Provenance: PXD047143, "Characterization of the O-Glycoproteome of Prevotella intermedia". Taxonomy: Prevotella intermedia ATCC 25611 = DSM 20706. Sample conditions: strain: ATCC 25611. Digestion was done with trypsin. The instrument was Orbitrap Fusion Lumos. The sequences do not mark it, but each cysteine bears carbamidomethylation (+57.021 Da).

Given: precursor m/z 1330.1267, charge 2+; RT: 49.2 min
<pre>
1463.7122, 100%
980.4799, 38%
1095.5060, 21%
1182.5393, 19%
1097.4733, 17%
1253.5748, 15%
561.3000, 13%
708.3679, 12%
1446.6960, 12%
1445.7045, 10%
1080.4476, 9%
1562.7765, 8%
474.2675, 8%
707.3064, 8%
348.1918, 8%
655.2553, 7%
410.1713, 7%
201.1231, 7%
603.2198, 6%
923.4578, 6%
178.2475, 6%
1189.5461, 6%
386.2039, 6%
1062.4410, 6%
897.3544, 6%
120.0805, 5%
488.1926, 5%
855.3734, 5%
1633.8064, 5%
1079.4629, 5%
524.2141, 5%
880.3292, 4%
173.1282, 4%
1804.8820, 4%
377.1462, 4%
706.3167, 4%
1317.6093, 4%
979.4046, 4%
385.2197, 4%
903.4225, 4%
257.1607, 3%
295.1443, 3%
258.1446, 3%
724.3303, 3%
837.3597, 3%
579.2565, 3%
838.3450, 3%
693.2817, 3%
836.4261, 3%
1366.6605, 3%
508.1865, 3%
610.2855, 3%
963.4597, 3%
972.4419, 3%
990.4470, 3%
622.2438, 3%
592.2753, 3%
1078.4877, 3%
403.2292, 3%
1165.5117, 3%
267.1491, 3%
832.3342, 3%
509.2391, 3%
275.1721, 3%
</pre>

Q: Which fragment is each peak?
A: 1463.7122 y14 | 980.4799 y9 | 1095.5060 y10 | 1182.5393 y11 | 1097.4733 b10 | 1253.5748 y12 | 561.3000 y5 | 708.3679 y6 | 1446.6960 y14-NH3 | 1445.7045 y14-H2O | 1080.4476 b10-NH3 | 1562.7765 y15 | 474.2675 y4 | 707.3064 b6-NH3 | 348.1918 b3 | 410.1713 int(FFD) | 201.1231 b2 | 923.4578 y8 | 386.2039 y3-NH3 | 120.0805 imm. F | 855.3734 b7 | 1633.8064 y16 | 1079.4629 b10-H2O | 524.2141 int(FFDN) | 173.1282 a2 | 1804.8820 y18 | 377.1462 int(FDN) | 706.3167 b6-H2O | 385.2197 y3-H2O | 257.1607 y2-H2O | 295.1443 int(FF) | 258.1446 y2-NH3 | 724.3303 b6 | 837.3597 b7-H2O | 838.3450 b7-NH3 | 836.4261 y7 | 1366.6605 y13 | 508.1865 int(FDNM) | 610.2855 b5 | 963.4597 y9-NH3 | 592.2753 b5-H2O | 1078.4877 y10-NH3 | 403.2292 y3 | 1165.5117 y11-NH3 | 267.1491 int(FF-CO) | 509.2391 int(VFFD) | 275.1721 y2

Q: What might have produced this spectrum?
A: TVFFDNMGNAVPLASN(deam)GSQFSAQQK
Probability correct: 99%

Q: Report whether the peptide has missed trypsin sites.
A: There are none.

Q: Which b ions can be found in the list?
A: b2, b3, b5, b6, b7 and b10.

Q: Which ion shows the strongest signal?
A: The peak at m/z 1463.7122 is the ion y14, which here means the last 14 residues (PLASNGSQFSAQQK), charge 1+.

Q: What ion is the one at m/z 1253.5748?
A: m/z 1253.5748 corresponds to y12, i.e. the last 12 residues (ASNGSQFSAQQK), charge 1+.